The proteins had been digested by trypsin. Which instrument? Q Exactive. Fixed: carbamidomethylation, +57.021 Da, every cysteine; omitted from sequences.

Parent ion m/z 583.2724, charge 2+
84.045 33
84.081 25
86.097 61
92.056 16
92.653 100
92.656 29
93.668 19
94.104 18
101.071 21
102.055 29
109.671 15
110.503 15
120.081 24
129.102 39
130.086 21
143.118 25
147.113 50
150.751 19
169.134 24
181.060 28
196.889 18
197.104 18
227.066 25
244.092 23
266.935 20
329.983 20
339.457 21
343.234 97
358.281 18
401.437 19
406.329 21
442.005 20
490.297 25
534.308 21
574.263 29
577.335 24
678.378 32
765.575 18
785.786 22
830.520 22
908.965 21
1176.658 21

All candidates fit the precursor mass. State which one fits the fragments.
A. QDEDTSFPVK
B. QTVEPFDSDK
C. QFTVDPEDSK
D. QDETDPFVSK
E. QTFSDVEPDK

A. b and y ion matches: 6 for A, 1 for B, 1 for C, 3 for D and 1 for E.

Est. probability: 0.99
Interpreted peaks: 343.234 -> y3, 147.113 -> y1, 129.102 -> y1-18, 84.045 -> imm E-18, 678.378 -> y6, 574.263 -> prec-18^2+, 102.055 -> imm E, 227.066 -> b2-17, 84.081 -> imm K-17, 490.297 -> y4, 577.335 -> y5, 120.081 -> imm F, 244.092 -> b2, 130.086 -> y1-17, 101.071 -> a1